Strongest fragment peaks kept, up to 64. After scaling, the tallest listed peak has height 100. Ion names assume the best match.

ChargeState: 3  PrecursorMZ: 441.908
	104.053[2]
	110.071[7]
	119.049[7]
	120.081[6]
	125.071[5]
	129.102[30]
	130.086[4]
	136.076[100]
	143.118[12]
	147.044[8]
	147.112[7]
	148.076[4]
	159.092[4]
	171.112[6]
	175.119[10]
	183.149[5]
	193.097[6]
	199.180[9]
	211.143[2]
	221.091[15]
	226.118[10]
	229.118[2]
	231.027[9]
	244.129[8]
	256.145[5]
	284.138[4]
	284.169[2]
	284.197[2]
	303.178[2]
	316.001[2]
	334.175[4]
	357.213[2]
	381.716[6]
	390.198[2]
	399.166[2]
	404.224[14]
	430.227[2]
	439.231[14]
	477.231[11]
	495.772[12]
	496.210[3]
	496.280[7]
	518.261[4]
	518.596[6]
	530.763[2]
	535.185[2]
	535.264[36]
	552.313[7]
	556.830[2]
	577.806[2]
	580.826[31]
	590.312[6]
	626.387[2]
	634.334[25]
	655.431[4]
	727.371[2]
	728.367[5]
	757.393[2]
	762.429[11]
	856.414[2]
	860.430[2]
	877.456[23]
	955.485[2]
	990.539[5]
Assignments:
- y1, 175.12
- y2, 303.18
- y3, 404.22
- y4, 535.26
- y5, 634.33
- y6, 762.43
- y6^2, 381.72
- y7, 877.46
- y7^2, 439.23
- y8, 990.54
- y8^2, 495.77
- y9^2, 552.31
- y10^2, 580.83
- b2, 221.09
- b3, 334.18
- y7-NH3, 860.43
- y7-H2O^2, 430.23
- a2, 193.10
- int. GL-CO, 143.12
- int. GL, 171.11
- int. ID, 229.12
- int. DK, 244.13
- int. GLI, 284.20
- int. IDK, 357.21
- imm. M, 104.05
- imm. Y, 136.08
Possible sequences:
1. YGLIDKVMTQR	99%
Elemental formula: C58H98N16O17S
Calculated monoisotopic mass: 1322.7017 Da
Explained intensity: 65%
Backbone bonds with an ion: 10 of 10
Source protein: ATP-dependent Clp protease proteolytic subunit 1 (clpP1, Q9I2U1)
Observed mass: 1322.702 Da
Order not shown by the fragments: none
Probable co-eluting peptide: LPPWDAKVEHLSGGEK (4+), giving y1 147.11, b2 211.14, y4 390.20, y5 477.23, y6 590.31, y7 727.37, y8 856.41, y9 955.49

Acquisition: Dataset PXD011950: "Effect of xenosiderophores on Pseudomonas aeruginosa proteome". This sample is of Pseudomonas aeruginosa PAO1 origin. Experimental condition: strain: PAO1; material: cell lysate; medium: iron-starvation medium. Digestion of the proteins employed trypsin. Acquisition instrument: Q Exactive.